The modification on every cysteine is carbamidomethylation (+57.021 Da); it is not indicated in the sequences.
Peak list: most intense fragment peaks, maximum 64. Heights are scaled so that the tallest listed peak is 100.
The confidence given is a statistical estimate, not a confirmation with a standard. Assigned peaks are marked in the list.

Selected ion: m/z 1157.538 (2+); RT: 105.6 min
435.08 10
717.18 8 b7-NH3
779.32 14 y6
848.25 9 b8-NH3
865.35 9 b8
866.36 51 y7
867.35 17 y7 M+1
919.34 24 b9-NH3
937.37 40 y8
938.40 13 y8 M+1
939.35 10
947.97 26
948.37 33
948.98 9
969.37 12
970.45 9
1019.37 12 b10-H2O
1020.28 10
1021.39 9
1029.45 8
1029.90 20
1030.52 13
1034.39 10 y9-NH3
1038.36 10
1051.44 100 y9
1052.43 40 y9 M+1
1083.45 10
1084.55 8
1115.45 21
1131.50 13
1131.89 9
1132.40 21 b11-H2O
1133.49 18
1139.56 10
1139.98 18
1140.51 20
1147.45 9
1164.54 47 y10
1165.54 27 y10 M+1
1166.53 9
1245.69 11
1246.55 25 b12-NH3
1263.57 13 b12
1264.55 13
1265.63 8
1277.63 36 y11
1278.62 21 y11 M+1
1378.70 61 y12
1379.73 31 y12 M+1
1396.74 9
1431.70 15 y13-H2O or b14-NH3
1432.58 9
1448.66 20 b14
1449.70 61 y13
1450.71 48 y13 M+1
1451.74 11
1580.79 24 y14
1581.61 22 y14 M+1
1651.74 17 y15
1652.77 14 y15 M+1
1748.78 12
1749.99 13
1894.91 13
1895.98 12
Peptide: NSGEFQAMATLLNASNDDFIR (99%)
PTMs: none
Formula: C98H152N28O35S
Share of listed intensity explained: 66%
Measured neutral mass: 2313.061 Da
Residues the ladder does not order: N1-Q6, N16-R21

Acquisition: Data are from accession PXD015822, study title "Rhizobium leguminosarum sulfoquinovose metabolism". Source species: Rhizobium cf. leguminosarum. Digest: trypsin. Instrument = LTQ Orbitrap Elite; fragmentation = CID. Fragment m/z values are accurate only to about 0.5.